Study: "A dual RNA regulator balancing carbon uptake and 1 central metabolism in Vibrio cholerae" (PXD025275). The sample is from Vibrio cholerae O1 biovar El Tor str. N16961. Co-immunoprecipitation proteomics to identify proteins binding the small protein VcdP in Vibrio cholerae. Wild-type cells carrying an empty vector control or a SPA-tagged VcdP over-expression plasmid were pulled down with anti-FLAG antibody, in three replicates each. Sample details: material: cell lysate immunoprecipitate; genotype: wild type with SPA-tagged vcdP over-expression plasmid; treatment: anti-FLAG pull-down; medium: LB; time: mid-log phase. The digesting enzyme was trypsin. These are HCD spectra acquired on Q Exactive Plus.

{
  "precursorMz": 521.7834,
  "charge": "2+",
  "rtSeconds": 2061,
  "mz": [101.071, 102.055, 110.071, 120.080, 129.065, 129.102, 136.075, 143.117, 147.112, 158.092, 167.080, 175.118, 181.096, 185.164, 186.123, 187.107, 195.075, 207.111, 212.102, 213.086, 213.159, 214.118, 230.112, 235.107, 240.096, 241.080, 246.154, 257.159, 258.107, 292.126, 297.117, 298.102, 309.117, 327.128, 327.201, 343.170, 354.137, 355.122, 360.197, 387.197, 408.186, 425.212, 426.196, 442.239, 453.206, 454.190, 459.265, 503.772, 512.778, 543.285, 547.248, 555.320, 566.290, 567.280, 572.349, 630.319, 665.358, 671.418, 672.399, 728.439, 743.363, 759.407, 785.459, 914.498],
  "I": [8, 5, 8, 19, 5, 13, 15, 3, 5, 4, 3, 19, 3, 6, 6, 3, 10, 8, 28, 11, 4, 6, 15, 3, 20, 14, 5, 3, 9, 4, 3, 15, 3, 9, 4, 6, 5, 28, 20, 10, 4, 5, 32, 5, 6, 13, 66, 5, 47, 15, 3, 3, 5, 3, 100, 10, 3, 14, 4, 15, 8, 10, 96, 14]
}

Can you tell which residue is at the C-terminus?
Arginine (R)

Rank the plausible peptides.
QEGGVIVNAR
Est. probability: 0.99

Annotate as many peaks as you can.
101.071 -> a1; 102.055 -> imm. E; 158.092 -> y1-NH3; 175.118 -> y1; 185.164 -> internal VI-CO; 186.123 -> internal VN-CO; 213.159 -> internal VI; 214.118 -> internal VN; 230.112 -> a2; 240.096 -> b2-H2O; 241.080 -> b2-NH3; 246.154 -> y2; 258.107 -> b2; 297.117 -> b3-H2O; 298.102 -> b3-NH3; 327.201 -> internal IVN; 343.170 -> y3-NH3; 354.137 -> b4-H2O; 355.122 -> b4-NH3; 360.197 -> y3; 442.239 -> y4-NH3; 453.206 -> b5-H2O; 454.190 -> b5-NH3; 459.265 -> y4; 512.778 -> precursor-H2O 2+; 555.320 -> y5-NH3; 566.290 -> b6-H2O; 572.349 -> y5; 665.358 -> b7-H2O; 671.418 -> y6; 728.439 -> y7; 785.459 -> y8; 914.498 -> y9

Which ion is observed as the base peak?
The ion at m/z 572.349 is y5, corresponding to the last 5 residues (IVNAR), charge 1+.

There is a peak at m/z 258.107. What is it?
The signal at m/z 258.107 is annotated b2: the first 2 residues (QE), charge 1+.